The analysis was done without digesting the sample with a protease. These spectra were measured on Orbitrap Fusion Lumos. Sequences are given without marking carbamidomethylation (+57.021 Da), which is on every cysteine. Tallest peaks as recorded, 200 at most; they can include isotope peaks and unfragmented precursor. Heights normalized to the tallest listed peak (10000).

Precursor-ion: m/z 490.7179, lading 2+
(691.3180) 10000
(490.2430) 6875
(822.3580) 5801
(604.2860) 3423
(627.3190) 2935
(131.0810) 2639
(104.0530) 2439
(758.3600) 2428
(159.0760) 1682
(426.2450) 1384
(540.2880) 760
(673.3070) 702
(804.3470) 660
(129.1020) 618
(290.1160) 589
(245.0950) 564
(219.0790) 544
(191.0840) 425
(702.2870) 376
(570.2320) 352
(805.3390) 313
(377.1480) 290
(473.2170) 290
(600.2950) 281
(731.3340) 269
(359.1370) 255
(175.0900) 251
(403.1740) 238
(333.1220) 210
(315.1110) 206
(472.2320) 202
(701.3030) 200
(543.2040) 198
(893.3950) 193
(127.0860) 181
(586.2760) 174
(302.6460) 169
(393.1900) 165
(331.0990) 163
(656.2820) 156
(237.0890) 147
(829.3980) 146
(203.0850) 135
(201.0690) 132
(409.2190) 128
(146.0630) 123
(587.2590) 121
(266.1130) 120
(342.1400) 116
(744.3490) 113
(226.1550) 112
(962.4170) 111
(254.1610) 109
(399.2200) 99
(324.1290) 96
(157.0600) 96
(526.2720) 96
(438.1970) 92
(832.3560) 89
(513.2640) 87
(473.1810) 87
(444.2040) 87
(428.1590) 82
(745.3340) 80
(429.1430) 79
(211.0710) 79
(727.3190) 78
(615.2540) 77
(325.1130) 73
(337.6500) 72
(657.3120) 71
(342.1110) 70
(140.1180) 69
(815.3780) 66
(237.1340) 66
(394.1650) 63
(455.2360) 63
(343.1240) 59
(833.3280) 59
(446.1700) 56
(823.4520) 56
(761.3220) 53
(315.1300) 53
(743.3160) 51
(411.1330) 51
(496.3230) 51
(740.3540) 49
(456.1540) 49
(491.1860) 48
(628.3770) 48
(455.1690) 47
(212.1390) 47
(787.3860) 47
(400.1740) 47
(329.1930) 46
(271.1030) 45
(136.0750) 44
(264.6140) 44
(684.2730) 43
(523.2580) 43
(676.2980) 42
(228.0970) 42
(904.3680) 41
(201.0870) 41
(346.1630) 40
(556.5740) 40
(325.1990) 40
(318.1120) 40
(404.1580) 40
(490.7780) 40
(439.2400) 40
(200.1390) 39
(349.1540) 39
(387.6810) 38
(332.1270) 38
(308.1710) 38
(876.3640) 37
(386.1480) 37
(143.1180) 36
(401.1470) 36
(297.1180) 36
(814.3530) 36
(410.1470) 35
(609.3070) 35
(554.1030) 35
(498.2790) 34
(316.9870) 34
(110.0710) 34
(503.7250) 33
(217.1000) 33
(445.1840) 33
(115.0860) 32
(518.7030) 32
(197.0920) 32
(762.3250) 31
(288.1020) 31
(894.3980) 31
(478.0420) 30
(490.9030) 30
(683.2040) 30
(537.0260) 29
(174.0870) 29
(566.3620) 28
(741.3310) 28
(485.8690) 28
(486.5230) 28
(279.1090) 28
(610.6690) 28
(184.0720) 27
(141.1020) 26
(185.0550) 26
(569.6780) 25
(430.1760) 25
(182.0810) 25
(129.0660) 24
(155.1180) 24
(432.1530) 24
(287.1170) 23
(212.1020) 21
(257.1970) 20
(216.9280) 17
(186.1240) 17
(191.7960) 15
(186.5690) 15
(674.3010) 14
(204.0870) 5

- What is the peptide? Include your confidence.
  SAMSNPRAM[+15.9949] (99%)

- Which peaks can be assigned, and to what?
  104.0530 [M immonium]; 131.0810 [a_2]; 159.0760 [b_2]; 175.0900 [int(AM-CO)]; 203.0850 [int(AM)]; 204.0870 [int(AM) isotope]; 212.1020 [int(NP)]; 219.0790 [y_2-H2O]; 237.0890 [y_2]; 254.1610 [int(PR)]; 290.1160 [b_3]; 302.6460 [y_5 2+]; 315.1110 [int(MSN-H2O)]; 325.1990 [int(PRA)]; 329.1930 [y_3-CH4SO]; 333.1220 [int(MSN)]; 337.6500 [y_6-NH3 2+]; 346.1630 [y_6 2+]; 349.1540 [a_4]; 359.1370 [b_4-H2O]; 377.1480 [b_4]; 393.1900 [y_3]; 404.1580 [int(AMSN)]; 426.2450 [y_4-CH4SO]; 430.1760 [int(MSNP)]; 438.1970 [y_8-H2O 2+]; 439.2400 [int(NPRA)]; 455.2360 [int(SNPR)]; 472.2320 [y_4-H2O]; 473.1810 [b_5-H2O]; 473.2170 [y_4-NH3]; 540.2880 [y_5-CH4SO]; 570.2320 [b_6-H2O]; 587.2590 [y_5-NH3]; 604.2860 [y_5]; 627.3190 [y_6-CH4SO]; 673.3070 [y_6-H2O]; 691.3180 [y_6]; 727.3190 [b_7-NH3]; 744.3490 [b_7]; 758.3600 [y_7-CH4SO]; 787.3860 [a_8]; 804.3470 [y_7-H2O]; 805.3390 [y_7-NH3]; 815.3780 [b_8]; 822.3580 [y_7]; 829.3980 [y_8-CH4SO]; 876.3640 [y_8-NH3]; 893.3950 [y_8]; 894.3980 [y_8 isotope]